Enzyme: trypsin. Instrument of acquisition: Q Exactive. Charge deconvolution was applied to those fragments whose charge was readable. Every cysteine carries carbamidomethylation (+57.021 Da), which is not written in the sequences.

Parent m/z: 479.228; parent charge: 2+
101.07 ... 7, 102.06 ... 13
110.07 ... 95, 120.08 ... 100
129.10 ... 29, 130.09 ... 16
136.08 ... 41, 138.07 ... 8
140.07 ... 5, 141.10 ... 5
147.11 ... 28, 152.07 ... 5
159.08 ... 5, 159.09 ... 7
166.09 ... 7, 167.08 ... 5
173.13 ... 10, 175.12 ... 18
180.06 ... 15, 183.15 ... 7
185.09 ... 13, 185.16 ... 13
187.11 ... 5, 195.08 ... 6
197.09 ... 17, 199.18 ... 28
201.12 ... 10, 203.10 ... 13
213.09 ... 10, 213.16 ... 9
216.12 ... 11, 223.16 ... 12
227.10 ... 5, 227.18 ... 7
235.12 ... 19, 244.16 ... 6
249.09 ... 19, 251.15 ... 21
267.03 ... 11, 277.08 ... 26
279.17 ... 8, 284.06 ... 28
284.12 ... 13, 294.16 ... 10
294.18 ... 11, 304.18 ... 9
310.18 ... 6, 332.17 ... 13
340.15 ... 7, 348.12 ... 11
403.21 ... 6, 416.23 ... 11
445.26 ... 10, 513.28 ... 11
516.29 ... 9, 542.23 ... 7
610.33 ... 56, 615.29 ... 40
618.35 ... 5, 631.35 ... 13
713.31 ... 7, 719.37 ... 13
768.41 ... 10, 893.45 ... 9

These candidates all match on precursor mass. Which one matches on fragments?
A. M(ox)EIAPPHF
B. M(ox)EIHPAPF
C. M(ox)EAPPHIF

C fits best.

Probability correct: 99%
Labelled peaks:
166.09 y1
279.17 y2
416.23 y3
513.28 y4
610.33 y5
277.08 b2
348.12 b3
340.15 b6^2
213.09 b2-CH4SO
284.12 b3-CH4SO
615.29 b6-CH4SO
249.09 a2
332.17 PPH internal
403.21 APPH internal
445.26 PPHI internal
102.06 E immonium
110.07 H immonium
120.08 F immonium